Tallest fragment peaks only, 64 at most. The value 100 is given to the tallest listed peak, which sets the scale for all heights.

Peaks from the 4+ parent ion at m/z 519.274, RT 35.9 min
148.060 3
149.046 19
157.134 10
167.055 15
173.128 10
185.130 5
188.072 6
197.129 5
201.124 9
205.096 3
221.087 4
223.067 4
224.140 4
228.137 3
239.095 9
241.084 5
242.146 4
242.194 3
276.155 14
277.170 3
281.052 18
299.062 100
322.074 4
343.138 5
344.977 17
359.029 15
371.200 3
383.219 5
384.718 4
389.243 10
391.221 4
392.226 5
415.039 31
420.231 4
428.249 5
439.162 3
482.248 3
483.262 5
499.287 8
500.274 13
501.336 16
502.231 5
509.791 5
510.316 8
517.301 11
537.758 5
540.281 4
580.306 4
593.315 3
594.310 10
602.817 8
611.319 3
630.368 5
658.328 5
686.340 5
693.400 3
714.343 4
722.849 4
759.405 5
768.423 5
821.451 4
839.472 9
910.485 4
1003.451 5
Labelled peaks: {"148.060": "y1", "157.134": "a2", "185.130": "b2", "276.155": "y2", "389.243": "y3", "428.249": "b4", "499.287": "y4-18", "500.274": "y4-17", "502.231": "int. MELQ", "517.301": "y4", "537.758": "b9^2+", "594.310": "b10^2+", "658.328": "b11^2+", "686.340": "b6", "714.343": "b12-17^2+", "722.849": "b12^2+", "759.405": "y12^2+"}
Candidate: ALKDEEKMELQEIQLKE - confident
PTMs: none | Molecular formula: C89H152N22O32S | Source protein: Tropomyosin alpha-3 chain (TPM3, P06753) | Protein positions: 135-151 | Observed mass: 2073.067 Da

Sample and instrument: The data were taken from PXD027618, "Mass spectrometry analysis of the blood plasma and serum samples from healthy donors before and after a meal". Biological source: Homo sapiens. Conditions of this sample: material: blood serum; clinical group: healthy; extract: endogenous peptides (below 10 kDa ultrafiltrate, C18 desalted). No protease was added before measurement. Measured on Q Exactive HF.